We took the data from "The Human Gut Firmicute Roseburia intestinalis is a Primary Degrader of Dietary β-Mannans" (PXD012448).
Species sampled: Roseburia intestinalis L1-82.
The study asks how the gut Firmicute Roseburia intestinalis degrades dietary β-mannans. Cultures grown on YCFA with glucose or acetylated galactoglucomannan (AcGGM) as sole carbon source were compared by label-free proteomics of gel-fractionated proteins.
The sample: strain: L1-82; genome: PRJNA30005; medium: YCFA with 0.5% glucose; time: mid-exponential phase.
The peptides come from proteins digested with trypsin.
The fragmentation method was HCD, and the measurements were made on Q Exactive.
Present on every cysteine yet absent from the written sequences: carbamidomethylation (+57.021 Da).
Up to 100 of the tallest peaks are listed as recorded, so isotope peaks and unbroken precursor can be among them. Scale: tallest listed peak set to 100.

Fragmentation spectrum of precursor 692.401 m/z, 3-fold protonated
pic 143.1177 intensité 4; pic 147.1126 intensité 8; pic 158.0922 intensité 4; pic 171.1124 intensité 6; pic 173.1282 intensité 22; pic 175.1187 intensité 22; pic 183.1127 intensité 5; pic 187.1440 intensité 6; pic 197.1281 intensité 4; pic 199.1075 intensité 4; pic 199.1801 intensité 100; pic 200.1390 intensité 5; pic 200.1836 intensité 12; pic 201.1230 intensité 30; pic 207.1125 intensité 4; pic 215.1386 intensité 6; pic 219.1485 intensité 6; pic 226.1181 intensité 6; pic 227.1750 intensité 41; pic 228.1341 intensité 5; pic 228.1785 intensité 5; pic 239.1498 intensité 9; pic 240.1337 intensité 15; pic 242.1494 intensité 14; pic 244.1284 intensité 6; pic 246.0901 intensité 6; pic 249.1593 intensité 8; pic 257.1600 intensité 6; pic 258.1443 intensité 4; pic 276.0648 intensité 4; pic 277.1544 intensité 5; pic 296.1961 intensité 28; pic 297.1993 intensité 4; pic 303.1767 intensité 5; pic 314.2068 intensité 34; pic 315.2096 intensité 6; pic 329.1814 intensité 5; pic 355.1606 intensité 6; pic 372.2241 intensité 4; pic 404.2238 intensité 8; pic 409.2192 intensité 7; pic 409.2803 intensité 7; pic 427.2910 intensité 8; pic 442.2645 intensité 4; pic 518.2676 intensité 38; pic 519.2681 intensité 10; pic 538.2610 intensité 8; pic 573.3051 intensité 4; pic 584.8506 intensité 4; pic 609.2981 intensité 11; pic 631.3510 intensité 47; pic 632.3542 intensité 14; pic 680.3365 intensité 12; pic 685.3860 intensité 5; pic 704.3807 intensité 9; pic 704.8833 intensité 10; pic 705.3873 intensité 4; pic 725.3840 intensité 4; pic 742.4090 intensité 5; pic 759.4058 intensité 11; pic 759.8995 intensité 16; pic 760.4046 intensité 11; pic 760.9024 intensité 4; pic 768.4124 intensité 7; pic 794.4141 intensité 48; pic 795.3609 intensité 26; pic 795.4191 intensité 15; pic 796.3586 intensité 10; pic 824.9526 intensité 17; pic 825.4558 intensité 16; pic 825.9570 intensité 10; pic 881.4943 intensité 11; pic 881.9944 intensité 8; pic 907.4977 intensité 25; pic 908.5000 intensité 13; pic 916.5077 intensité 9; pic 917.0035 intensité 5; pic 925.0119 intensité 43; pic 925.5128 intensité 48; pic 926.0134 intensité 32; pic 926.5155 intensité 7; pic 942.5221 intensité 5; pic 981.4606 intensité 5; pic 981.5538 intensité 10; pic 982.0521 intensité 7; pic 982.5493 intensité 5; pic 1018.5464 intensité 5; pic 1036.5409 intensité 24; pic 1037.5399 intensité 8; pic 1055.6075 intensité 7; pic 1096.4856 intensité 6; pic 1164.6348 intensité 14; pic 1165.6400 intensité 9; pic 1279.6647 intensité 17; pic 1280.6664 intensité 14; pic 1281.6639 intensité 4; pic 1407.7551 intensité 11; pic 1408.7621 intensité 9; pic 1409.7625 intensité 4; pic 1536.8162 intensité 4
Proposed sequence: LLSLLQKDKELYLNTQR
Probability: 99%
Modifications: none
Chemical formula: C93H159N25O28
Theoretical neutral mass: 2074.1786 Da
Share of listed intensity explained: 82%
Bond coverage: 16 of 16
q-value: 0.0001
Stretches of unproven order: none
Fragment matches:
mz,ion
158.0922,y1-NH3
173.1282,internal-LS-CO
175.1187,y1
183.1127,internal-LS-H2O
199.1801,a2
200.1836,a2 isotope
201.1230,internal-LS
227.1750,b2
228.1341,internal-LN
228.1785,b2 isotope
240.1337,internal-KE-H2O
242.1494,internal-LQ
244.1284,internal-KD
249.1593,internal-LY-CO
257.1600,internal-QK
258.1443,internal-KE
277.1544,internal-LY
296.1961,b3-H2O
297.1993,b3-H2O isotope
303.1767,y2
314.2068,b3
315.2096,b3 isotope
372.2241,internal-KDK
404.2238,y3
409.2803,b4-H2O
427.2910,b4
442.2645,internal-SLLQ
518.2676,y4
519.2681,y4 isotope
584.8506,b10^2
631.3510,y5
632.3542,y5 isotope
704.3807,y11^2
704.8833,y11^2 isotope
705.3873,y11^2 2nd isotope
759.4058,y12-H2O^2
759.8995,y12-NH3^2
760.4046,y12-NH3^2 isotope
760.9024,y12-NH3^2 2nd isotope
768.4124,y12^2
794.4141,y6
795.4191,y6 isotope
824.9526,y13^2
825.4558,y13^2 isotope
825.9570,y13^2 2nd isotope
881.4943,y14^2
881.9944,y14^2 isotope
907.4977,y7
908.5000,y7 isotope
925.0119,y15^2
925.5128,y15^2 isotope
926.0134,y15^2 2nd isotope
926.5155,y15^2 3rd isotope
942.5221,b16-NH3^2
981.5538,y16^2
982.0521,y16^2 isotope
982.5493,y16^2 2nd isotope
1036.5409,y8
1037.5399,y8 isotope
1164.6348,y9
1165.6400,y9 isotope
1279.6647,y10
1280.6664,y10 isotope
1281.6639,y10 2nd isotope
1407.7551,y11
1408.7621,y11 isotope
1409.7625,y11 2nd isotope
Probable co-eluting peptide: AKEMIFTCDSVDAAEAYR, 3+, precursor 692.99. Ions: b2 200.1390, b3 329.1814, y3 409.2192, y4 538.2610, b5 573.3051, y5 609.2981, y6 680.3365, y7 795.3609, y9 981.4606, b9 1096.4856